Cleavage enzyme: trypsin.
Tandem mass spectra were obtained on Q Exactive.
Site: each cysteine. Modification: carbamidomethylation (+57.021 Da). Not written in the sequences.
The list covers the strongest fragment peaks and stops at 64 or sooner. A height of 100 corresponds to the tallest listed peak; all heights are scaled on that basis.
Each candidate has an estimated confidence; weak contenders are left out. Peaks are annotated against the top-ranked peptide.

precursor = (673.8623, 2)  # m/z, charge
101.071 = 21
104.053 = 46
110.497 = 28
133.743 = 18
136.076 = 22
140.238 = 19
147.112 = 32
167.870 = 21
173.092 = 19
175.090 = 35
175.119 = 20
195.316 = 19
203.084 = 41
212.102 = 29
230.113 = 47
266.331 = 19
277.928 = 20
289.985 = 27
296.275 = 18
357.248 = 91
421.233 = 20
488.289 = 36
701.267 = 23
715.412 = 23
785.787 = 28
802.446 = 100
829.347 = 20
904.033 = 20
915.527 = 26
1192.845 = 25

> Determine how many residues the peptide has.
Its length is 13 residues.

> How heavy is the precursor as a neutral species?
M = (m/z − 1.00728) × 2 = 1345.710 Da.

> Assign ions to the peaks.
- y1, 147.11
- y3, 357.25
- y4, 488.29
- y7, 715.41
- y8, 802.45
- y9, 915.53
- b2, 203.08
- a2, 175.09
- int. AT, 173.09
- int. TQ-H2O, 212.10
- int. TQ, 230.11
- Q immonium, 101.07
- M immonium, 104.05

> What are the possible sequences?
MATQLSGAVMPIK
Posterior probability: 99%
Other contenders: nothing close